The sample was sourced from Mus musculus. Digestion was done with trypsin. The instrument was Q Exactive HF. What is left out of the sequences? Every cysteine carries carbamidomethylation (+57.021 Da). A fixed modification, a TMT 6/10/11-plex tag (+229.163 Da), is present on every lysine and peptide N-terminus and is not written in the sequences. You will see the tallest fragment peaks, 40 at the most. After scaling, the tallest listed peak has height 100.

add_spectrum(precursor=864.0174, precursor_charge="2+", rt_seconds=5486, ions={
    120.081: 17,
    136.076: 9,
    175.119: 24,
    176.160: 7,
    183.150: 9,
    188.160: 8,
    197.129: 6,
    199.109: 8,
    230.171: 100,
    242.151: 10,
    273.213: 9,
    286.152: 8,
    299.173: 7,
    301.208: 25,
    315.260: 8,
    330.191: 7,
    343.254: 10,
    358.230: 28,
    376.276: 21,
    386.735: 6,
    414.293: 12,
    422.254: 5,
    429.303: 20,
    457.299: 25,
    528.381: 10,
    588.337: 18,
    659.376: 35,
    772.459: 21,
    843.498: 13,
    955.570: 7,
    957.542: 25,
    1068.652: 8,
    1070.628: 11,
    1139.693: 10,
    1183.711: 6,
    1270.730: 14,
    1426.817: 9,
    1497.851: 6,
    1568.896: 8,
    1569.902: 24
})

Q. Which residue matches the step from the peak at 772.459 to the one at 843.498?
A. Difference 71.039, in line with alanine (A) (residue mass 71.037).

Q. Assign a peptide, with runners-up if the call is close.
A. AGVMALANLLQIQR (confidence 99%)

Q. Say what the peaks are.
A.
175.12  y1
230.17  cleaved tag
242.15  LQ internal
273.21  a1
286.15  y2-NH3
299.17  LAN internal
301.21  b1
358.23  b2
429.30  a3
457.30  b3
588.34  b4
659.38  b5
772.46  b6
843.50  b7
955.57  y8
957.54  b8
1068.65  y9
1070.63  b9
1139.69  y10
1183.71  b10
1270.73  y11
1426.82  y13

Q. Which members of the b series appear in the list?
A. b1, b2, b3, b4, b5, b6, b7, b8, b9 and b10.

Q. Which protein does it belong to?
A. RNA transcription, translation and transport factor protein (RTRAF, Q9CQE8), residues 132 to 145.

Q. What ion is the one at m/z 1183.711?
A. The m/z 1183.711 peak is b10, meaning the first 10 residues (AGVMALANLL), charge 1+.

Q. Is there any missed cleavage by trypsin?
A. The peptide contains none.